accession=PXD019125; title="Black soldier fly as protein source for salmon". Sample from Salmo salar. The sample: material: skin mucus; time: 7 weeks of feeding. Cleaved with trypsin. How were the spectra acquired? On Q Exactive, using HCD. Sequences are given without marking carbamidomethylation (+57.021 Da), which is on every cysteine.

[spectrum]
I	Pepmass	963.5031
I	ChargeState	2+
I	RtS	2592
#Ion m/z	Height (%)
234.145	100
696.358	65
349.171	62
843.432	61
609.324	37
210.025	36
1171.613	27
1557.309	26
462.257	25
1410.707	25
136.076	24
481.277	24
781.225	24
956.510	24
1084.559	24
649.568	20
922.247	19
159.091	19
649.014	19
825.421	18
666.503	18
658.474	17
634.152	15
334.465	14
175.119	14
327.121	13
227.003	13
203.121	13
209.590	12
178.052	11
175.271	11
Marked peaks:
m/z 234.145: y2+ +SK
m/z 349.171: y3+ +D
m/z 462.257: y4+ +L
m/z 609.324: y5+ +F
m/z 696.358: y6+ +S
m/z 843.432: y7+ +F
m/z 956.510: y8+ +I
m/z 1084.559: y9+ +Q
m/z 1171.613: y10+ +S
m/z 1410.707: y12-NH3+
m/z 481.277: b4-H2O+
m/z 825.421: b7-NH3+
Best candidate: ELKQQQSQIFSFLDSK (99%)
Mods: none
Elemental formula: C86H136N22O28
Theoretical neutral mass: 1924.9894 Da
Mass error: +1.1 ppm
Intensity explained: 59%
Bond coverage: 9 of 15
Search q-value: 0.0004
Protein: SH3 domain-binding glutamic acid-rich-like protein 3 (SH3L3, B5X6G0)
Position in protein: 15-30
Organism: Salmo salar
Neutral mass: 1924.992 Da
Order not fixed by the main ion series: E1-Q6, S15-K16